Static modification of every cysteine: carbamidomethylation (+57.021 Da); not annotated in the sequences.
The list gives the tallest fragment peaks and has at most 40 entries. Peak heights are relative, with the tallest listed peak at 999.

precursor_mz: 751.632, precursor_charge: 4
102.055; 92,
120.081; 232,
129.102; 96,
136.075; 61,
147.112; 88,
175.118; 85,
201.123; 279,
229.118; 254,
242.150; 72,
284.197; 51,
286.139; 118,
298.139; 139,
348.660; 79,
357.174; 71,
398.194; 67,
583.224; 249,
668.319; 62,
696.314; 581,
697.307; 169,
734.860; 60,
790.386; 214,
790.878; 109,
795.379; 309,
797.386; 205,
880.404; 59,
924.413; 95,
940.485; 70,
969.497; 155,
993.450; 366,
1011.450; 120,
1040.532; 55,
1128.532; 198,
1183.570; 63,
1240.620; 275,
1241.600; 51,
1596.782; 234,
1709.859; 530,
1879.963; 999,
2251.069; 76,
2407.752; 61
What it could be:
1) HMEQGIVESIGLIQDIGDVSHENELLK, 0.90
PTMs: none | Intensity explained: 80% | Bond coverage: 13 of 26 | Stretches of unproven order: H1-G5, G11-L12, D15-I16, D18-V19, S20-L26
Peak annotations: 1879.963 = y17, 696.314 = b6, 1709.859 = y15, 993.450 = b9-H2O, 795.379 = b7, 201.123 = internal SI, 1240.620 = y11, 229.118 = internal VE, 583.224 = b5, 1596.782 = y14, 790.386 = y14-NH3 2+, 969.497 = y8, 1011.450 = b9, 286.139 = internal DIG, 129.102 = y1-H2O, 924.413 = b8, 102.055 = imm(E), 147.112 = y1, 348.660 = b6 2+, 242.150 = internal IQ, 357.174 = internal IQD, 940.485 = y17 2+, 398.194 = b7 2+, 1183.570 = y10, 668.319 = a6, 734.860 = y13 2+, 1040.532 = y19 2+, 284.197 = internal IGL

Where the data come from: Sample from Drosophila melanogaster. The protease used was trypsin. Tandem mass spectra were obtained on Q Exactive.